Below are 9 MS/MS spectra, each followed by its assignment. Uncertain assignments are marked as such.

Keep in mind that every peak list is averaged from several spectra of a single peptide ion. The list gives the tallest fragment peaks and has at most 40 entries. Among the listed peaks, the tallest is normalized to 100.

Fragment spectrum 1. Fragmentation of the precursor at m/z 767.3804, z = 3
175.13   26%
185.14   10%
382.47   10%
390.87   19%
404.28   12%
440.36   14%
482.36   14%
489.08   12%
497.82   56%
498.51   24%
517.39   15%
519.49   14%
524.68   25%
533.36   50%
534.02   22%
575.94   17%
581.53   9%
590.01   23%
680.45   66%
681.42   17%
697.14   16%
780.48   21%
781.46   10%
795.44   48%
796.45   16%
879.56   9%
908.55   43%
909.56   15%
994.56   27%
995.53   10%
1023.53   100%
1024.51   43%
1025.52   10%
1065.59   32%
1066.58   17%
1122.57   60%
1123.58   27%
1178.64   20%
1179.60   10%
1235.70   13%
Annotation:
- y1 +R, 175.13
- y3 +ND, 404.28
- y4 +L, 517.39
- y5 +Y, 680.45
- y6 +D, 795.44
- y7 +L, 908.55
- y8 +D, 1023.53
- y9 +V, 1122.57
- y10 +L, 1235.70
- b4, 482.36
- b7 +PSN, 780.48
- b7²⁺, 390.87
- b8 +V, 879.56
- b8²⁺, 440.36
- b9 +D, 994.56
- b9²⁺, 497.82
- b10 +A, 1065.59
- b10²⁺, 533.36
- b11 +L, 1178.64
- b11²⁺, 590.01
- b13²⁺ or y18³⁺, 697.14
- y5 iso1, 681.42
- b7 iso1, 781.46
- y6 iso1, 796.45
- y7 iso1, 909.56
- b9 iso1, 995.53
- y8 iso1, 1024.51
- b10 iso1, 1066.58
- y9 iso1, 1123.58
- b11 iso1, 1179.60
Proposed sequence: PNRNPSNVDALVDLDYLNDR [firm]
Modified residues: none; Chemical formula: C97H154N30O35; Order not fixed by the main ion series: P1-N4, P5-N7, N18-D19

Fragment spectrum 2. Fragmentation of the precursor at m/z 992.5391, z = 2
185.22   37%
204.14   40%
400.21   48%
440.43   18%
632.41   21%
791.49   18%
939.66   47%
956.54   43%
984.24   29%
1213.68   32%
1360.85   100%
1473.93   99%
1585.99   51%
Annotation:
- y9, 956.54
- y15, 1585.99
Proposed sequence: LDGLIISNTTVSRPSPADK [tentative]

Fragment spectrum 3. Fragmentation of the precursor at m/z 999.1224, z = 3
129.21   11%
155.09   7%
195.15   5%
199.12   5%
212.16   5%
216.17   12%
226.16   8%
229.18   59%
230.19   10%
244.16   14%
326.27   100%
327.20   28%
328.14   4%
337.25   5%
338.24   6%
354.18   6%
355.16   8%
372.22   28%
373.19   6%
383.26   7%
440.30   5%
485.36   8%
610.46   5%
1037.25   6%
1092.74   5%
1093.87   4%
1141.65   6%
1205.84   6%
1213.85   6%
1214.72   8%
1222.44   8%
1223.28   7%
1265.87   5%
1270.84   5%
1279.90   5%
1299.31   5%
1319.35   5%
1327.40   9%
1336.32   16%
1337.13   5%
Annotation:
- y2 +PL, 229.18
- y3 +P, 326.27
- y4 +G, 383.26
- y5 +G, 440.30
- y7 +GL, 610.46
- b2 +NE, 244.16
- b3 +Q, 372.22
- b4 +L, 485.36
- b21²⁺, 1222.44
- b2-H2O, 226.16
- b3-H2O, 354.18
- b3-NH3, 355.16
- b24-NH3²⁺, 1327.40
- a2, 216.17
- b3 iso1, 373.19
Proposed sequence: NEQLAANYLLDHMHEFDNDDGLGGPPL [good]
Modified residues: none; Chemical formula: C130H191N35O45S; Order not fixed by the main ion series: N1-E2, A5-D20, P26-L27

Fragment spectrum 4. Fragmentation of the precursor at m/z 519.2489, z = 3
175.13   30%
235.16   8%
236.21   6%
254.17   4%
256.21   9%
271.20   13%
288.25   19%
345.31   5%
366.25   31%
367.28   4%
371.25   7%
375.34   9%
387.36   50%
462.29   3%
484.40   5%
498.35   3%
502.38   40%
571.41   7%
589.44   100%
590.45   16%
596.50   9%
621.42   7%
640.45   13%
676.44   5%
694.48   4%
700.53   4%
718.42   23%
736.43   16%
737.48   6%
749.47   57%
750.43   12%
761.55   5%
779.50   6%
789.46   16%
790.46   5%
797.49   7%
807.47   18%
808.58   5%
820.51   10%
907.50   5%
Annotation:
- y1 +R, 175.13
- y2 +L, 288.25
- y3 +V, 387.36
- y4 +D, 502.38
- y5 +S, 589.44
- y6 +C[+57.0215], 749.47
- y6²⁺, 375.34
- y7 +A, 820.51
- y8 +S, 907.50
- b3 +LDH, 366.25
- b6 +PWS, 736.43
- b7 +A, 807.47
- y2-NH3, 271.20
- y5-H2O, 571.41
- b6-H2O, 718.42
- b7-H2O, 789.46
- a5, 621.42
- b3 iso1, 367.28
- y5 iso1, 590.45
- b6 iso1, 737.48
- y6 iso1, 750.43
- b7-H2O iso1, 790.46
- b7 iso1, 808.58
Proposed sequence: LDHPWSAC[+57.0215]SDVLR [firm]
Modified residues: carbamidomethylation on C8; Chemical formula: C67H102N20O21S; Order not fixed by the main ion series: L1-H3, P4-W5

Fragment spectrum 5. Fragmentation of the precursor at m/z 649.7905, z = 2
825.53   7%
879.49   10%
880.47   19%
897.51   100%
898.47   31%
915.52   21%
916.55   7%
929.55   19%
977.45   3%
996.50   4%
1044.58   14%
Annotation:
- b7, 880.47
- y8-H3PO4, 929.55
- y9-H3PO4, 1044.58
- b8-H3PO4, 897.51
- b8-H2O, 977.45
- b8-H3PO4 iso1, 898.47
Proposed sequence: RDS[+79.9663]VTQLDER [tentative] / RDSVT[+79.9663]QLDER [speculative]
Too few site-determining ions to place the modification firmly.

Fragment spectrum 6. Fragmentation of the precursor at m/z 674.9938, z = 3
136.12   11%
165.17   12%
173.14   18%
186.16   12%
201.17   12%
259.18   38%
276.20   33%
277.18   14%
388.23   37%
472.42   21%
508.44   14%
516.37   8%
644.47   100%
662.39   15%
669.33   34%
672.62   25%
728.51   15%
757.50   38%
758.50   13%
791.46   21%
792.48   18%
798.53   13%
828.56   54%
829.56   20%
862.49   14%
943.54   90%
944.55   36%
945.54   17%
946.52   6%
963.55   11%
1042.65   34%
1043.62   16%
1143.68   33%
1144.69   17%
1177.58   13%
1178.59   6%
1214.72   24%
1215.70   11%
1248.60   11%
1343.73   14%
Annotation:
- y5, 644.47
- y6 +I, 757.50
- y7 +A, 828.56
- y8 +D, 943.54
- y8²⁺, 472.42
- y9 +V, 1042.65
- y10 +T, 1143.68
- y11 +A, 1214.72
- y12 +E, 1343.73
- y12²⁺, 672.62
- b2 +QF, 276.20
- b2-NH3, 259.18
- b3-NH3, 388.23
- b5-H2O, 662.39
- b6-H2O, 791.46
- b7-H2O, 862.49
- b8-H2O, 963.55
- b10-H2O, 1177.58
- b11-H2O, 1248.60
- precursor-H2O³⁺, 669.33
- y6 iso1, 758.50
- y7 iso1, 829.56
- y8 iso1, 944.55
- y9 iso1, 1043.62
- y10 iso1, 1144.69
- y11 iso1, 1215.70
Proposed sequence: QFEFQEATVDAIHQGFR [firm]
Modified residues: none; Chemical formula: C91H131N25O28; Order not fixed by the main ion series: Q1-F2, E3-Q5, H13-R17

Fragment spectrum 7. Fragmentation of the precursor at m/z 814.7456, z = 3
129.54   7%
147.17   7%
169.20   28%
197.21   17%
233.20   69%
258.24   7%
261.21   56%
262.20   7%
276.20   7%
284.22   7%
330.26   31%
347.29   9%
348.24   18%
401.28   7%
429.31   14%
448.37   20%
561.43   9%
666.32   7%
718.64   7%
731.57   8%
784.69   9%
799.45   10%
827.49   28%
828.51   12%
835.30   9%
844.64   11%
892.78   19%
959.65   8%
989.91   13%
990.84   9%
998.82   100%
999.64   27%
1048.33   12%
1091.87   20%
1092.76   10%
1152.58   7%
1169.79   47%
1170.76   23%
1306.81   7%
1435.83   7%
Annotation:
- y1 +K, 147.17
- y2 +E, 276.20
- y3 +A, 347.29
- y4 +T, 448.37
- y5 +I, 561.43
- y7 +GL, 731.57
- y8 +L, 844.64
- y9 +D, 959.65
- y11 +PI, 1169.79
- y12 +H, 1306.81
- y14²⁺ +FN, 784.69
- y16²⁺ +SE, 892.78
- y18²⁺ +PD, 998.82
- y18³⁺, 666.32
- y19²⁺ +V, 1048.33
- y20²⁺ +S, 1091.87
- b2 +M[+15.9949]L, 261.21
- b3 +S, 348.24
- y2-H2O, 258.24
- y8-NH3, 827.49
- b4-H2O, 429.31
- a2, 233.20
- y8-NH3 iso1, 828.51
- y11 iso1, 1170.76
Proposed sequence: M[+15.9949]LSVPDSEFNHPIDLGLITAEK [firm]
Modified residues: oxidation on M1; Chemical formula: C108H172N26O36S; Order not fixed by the main ion series: M1-L2, P5-D6, S7-E8, F9-N10, P12-I13, G16-L17

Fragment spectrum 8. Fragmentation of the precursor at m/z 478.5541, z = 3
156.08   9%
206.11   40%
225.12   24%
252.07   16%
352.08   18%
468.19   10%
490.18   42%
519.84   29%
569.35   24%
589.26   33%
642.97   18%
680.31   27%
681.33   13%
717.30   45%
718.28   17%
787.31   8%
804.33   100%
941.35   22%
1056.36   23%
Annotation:
- y4, 490.18
- y5 +V, 589.26
- y7 +SQ, 804.33
- y8 +H, 941.35
- y9 +D, 1056.36
- y7-NH3, 787.31
- y9-H2O²⁺, 519.84
- y10-H2O²⁺, 569.35
- y11-H2O²⁺, 642.97
- y6 or b6, 717.30
Proposed sequence: MFVDHSQVDAER [firm]
Modified residues: none; Chemical formula: C60H92N18O21S; Order not fixed by the main ion series: M1-V3, S6-Q7, D9-R12

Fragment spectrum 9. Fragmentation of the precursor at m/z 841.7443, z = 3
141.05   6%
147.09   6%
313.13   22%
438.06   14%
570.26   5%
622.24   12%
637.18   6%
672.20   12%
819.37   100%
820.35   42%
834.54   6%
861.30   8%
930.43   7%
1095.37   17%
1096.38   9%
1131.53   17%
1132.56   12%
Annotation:
- y1 +K, 147.09
- y7²⁺, 313.13
- y9 +PP, 819.37
- y12 +PSQ, 1131.53
- y18²⁺, 834.54
- b6, 672.20
- b11, 1095.37
- y10-NH3, 930.43
- y13-NH3²⁺ or y13-H2O²⁺, 622.24
- y9 iso1, 820.35
- y12 iso1, 1132.56
Proposed sequence: M[+15.9949]SPPENPSPAAPAEPSQPPPPAAAAK [good]
Modified residues: oxidation on M1; Chemical formula: C110H171N29O37S; Order not fixed by the main ion series: M1-N6, P7-S8, P9-A11, P12-E14, P15-Q17, P20-A25

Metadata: Species of origin: Zea mays. Acquired with HCD fragmentation. The fragment scans are low resolution (about ±0.5 m/z).